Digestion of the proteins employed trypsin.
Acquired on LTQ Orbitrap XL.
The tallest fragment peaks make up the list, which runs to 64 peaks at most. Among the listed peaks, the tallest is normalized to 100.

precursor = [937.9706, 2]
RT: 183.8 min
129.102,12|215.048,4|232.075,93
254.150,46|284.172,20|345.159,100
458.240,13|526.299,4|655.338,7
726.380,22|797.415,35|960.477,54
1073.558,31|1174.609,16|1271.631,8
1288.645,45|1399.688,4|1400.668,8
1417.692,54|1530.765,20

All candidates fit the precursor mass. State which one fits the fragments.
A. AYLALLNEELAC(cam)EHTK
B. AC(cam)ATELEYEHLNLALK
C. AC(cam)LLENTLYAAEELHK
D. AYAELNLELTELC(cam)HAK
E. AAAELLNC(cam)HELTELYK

Candidate C.

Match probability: 99%
Explained peaks:
m/z 129.10: y1-H2O
m/z 232.08: b2
m/z 284.17: y2
m/z 345.16: b3
m/z 458.24: b4
m/z 526.30: y4
m/z 655.34: y5
m/z 726.38: y6
m/z 797.42: y7
m/z 960.48: y8
m/z 1073.56: y9
m/z 1174.61: y10
m/z 1271.63: y11-NH3
m/z 1288.65: y11
m/z 1399.69: y12-H2O
m/z 1400.67: y12-NH3
m/z 1417.69: y12
m/z 1530.77: y13